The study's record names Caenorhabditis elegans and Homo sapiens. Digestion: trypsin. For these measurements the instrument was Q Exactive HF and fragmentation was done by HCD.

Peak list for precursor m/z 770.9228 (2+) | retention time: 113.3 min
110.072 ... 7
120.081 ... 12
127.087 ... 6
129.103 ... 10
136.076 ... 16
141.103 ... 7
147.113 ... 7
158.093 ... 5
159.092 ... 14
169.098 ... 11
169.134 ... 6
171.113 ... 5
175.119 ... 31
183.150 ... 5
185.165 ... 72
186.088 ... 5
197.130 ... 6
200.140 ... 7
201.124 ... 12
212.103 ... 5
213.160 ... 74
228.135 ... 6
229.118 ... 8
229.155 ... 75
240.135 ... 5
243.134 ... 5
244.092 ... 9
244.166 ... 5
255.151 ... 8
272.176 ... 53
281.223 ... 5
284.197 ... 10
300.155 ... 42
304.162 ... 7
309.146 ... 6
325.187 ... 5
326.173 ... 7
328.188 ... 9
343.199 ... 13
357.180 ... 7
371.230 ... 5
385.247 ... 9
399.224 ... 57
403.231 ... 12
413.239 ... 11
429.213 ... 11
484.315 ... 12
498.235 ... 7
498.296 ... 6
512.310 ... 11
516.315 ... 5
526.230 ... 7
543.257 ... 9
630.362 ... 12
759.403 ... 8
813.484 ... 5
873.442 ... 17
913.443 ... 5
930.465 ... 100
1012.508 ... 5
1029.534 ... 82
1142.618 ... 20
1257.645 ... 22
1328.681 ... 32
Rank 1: VLADIVGNENIVER (0.99)
Mods: none
Molecular formula: C66H113N19O23
Calculated mass: 1539.8257 Da
Precursor error: +3.5 ppm
Bond coverage: 12 of 13
Taxon: Caenorhabditis elegans
Order taken from the database: V1-L2
Marked peaks: 175.119 = y1 | 304.162 = y2 | 403.231 = y3 | 516.315 = y4 | 630.362 = y5 | 759.403 = y6 | 873.442 = y7 | 930.465 = y8 | 1029.534 = y9 | 1142.618 = y10 | 1257.645 = y11 | 1328.681 = y12 | 213.160 = b2 | 284.197 = b3 | 399.224 = b4 | 512.310 = b5 | 158.093 = y1-NH3 | 913.443 = y8-NH3 | 1012.508 = y9-NH3 | 185.165 = a2 | 371.230 = a4 | 484.315 = a5 | 200.140 = int NI-CO | 201.124 = int DI-CO | 228.135 = int NI | 229.118 = int DI | 244.092 = int NE | 300.155 = int LAD | 328.188 = int DIV | 357.180 = int ENI | 413.239 = int LADI